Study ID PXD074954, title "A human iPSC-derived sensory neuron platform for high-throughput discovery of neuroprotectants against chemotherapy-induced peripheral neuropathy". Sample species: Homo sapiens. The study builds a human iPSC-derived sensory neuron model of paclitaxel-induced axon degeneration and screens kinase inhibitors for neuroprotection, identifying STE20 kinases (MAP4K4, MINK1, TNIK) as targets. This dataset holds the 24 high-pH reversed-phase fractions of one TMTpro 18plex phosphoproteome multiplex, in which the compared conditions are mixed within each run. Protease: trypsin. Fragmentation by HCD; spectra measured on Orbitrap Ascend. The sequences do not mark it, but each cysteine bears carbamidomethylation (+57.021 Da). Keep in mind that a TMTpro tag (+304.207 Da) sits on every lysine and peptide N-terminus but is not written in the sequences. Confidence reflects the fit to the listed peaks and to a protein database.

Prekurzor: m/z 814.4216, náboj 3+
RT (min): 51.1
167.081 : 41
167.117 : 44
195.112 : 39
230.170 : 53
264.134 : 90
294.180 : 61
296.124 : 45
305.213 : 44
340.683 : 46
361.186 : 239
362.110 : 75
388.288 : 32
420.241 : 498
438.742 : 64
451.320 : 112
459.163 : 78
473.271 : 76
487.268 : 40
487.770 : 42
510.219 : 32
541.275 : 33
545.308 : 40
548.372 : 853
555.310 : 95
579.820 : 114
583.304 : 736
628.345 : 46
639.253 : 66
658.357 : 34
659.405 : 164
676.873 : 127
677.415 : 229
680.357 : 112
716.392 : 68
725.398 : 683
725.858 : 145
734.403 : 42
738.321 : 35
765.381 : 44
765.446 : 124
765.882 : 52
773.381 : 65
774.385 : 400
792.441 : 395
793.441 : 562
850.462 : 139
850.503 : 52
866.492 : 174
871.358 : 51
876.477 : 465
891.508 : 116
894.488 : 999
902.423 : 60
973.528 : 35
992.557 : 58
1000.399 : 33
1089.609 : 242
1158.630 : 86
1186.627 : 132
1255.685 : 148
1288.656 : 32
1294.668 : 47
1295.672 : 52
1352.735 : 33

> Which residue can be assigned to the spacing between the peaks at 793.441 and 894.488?
The step is 101.047; threonine (T) has residue mass 101.048 and matches it.

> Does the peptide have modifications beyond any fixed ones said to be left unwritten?
Yes. Reportable: phosphorylation on S9.

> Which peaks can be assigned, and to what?
894.488: b5
548.372: y2
583.304: b2
725.398: y11-98^2+
793.441: b4
420.241: b1
876.477: b5-18
774.385: y11^2+
792.441: y4
1089.609: y7
677.415: y3
866.492: a5
659.405: y3-18
1255.685: y9-98
725.858: y10^2+
676.873: y10-98^2+
765.446: a4
891.508: y5
579.820: y8-98^2+
680.357: b3
451.320: y1
555.310: a2
1158.630: y8-98
459.163: internal PPPS(ph)
362.110: internal PPS(ph)
992.557: y6
765.882: y11-18^2+ isotope
628.345: y9-98^2+
305.213: intact tag
765.381: y11-18^2+
167.117: internal PP-28
545.308: y7^2+
195.112: internal PP
973.528: b6-18
1352.735: y10-98

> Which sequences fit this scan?
DYPLTPPPS(ph)PTVDEPK
Estimated confidence: 99%

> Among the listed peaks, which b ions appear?
b1, b2, b3, b4 and b5.

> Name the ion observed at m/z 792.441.
m/z 792.441 represents y4, namely the last 4 residues (DEPK), charge 1+.